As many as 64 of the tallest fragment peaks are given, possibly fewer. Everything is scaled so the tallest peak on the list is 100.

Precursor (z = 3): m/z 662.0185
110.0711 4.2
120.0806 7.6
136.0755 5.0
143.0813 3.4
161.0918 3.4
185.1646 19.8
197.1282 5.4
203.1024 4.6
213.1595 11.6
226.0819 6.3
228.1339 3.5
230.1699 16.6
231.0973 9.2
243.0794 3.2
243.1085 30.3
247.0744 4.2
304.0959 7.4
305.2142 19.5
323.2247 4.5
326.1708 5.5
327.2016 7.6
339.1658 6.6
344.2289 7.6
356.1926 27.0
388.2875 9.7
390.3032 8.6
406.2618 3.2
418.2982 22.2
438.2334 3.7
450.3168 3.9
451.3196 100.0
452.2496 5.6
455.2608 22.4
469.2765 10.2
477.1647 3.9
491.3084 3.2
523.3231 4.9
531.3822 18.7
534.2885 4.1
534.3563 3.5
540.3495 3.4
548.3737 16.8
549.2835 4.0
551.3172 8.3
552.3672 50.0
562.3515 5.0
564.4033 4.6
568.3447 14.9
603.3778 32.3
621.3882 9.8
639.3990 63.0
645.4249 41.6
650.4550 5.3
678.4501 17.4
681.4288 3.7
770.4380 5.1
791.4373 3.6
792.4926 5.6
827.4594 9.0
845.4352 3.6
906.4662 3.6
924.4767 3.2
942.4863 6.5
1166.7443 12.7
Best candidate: VINQILTEMDGMSTK[TMTpro], 0.99
Mods: a TMTpro tag on K15
Elemental formula: C78[13C]7H147N19[15N]2O28S2
Theoretical neutral mass: 1983.0341 Da
Matched intensity: 59%
Backbone bonds with an ion: 11 of 14
Organism: Mus musculus
Precursor neutral mass: 1983.034 Da
Matched peaks: [(451.32, "y(1)"), (639.40, "y(3)"), (552.37, "y(2)"), (243.11, "int. NQ"), (356.19, "int. INQ"), (455.26, "b(4)"), (185.16, "a(2)"), (305.21, "cleaved tag"), (568.34, "b(5)"), (213.16, "b(2)"), (469.28, "int. INQI"), (621.39, "y(3)-H2O"), (231.10, "int. TE"), (827.46, "y(5)"), (551.32, "b(5)-NH3"), (327.20, "b(3)"), (304.10, "int. MDG"), (942.49, "y(6)"), (770.44, "y(4)"), (203.10, "int. TE-CO"), (247.07, "int. MD"), (477.16, "int. TEMD"), (681.43, "b(6)"), (438.23, "b(4)-NH3"), (534.36, "y(2)-H2O"), (228.13, "int. IN"), (540.35, "a(5)"), (924.48, "y(6)-H2O")]

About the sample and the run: Species of origin: Mus musculus. Experimental condition: material: chondrocytes; extract: total protein (unenriched); fraction: 04. Protease used: trypsin. The mass spectrometer was Orbitrap Fusion Lumos.